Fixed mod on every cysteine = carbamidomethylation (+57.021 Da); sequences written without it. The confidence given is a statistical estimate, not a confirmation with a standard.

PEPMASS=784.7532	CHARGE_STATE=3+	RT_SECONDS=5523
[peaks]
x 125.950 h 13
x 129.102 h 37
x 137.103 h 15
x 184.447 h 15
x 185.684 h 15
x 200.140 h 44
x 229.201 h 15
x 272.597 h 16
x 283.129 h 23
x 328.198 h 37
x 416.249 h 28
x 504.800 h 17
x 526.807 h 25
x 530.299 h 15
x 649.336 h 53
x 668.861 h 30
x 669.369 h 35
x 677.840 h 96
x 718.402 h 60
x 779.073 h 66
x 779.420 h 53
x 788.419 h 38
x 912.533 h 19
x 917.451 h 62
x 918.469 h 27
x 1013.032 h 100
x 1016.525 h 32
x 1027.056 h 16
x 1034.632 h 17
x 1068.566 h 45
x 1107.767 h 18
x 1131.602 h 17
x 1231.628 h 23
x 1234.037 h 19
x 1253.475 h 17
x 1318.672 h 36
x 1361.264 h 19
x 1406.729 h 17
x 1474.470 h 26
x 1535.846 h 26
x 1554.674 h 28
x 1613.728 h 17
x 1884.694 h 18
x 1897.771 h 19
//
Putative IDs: {"AKQPVKDGPLSTNVEAK(+100.02)LNDK": "high"}
Mods: succinylation on K17
Chemical formula: C101H170N28O36
Calculated mass: 2351.2333 Da
Precursor mass error: +1.9 ppm
Bond coverage: 7 of 20
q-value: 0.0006
Taxon: Saccharomyces cerevisiae
Neutral mass: 2351.238 Da
Residues whose order the peaks leave open: A1-K2, P4-L10, T12-N13, A16-K21
Annotation:
y6+	788.419
y7+	917.451
y8+	1016.525
y10+	1231.628
y11+	1318.672
y18++	1013.032
b2+	200.140
b3+	328.198
b13++	668.861
b14++	718.402
y1-H2O+	129.102
prec-NH3+++	779.073
b13++ isotope	669.369

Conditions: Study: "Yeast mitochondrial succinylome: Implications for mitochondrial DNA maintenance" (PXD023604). Organism(s): Saccharomyces cerevisiae. The peptides come from proteins digested with trypsin. Setup: LTQ Orbitrap Elite, HCD.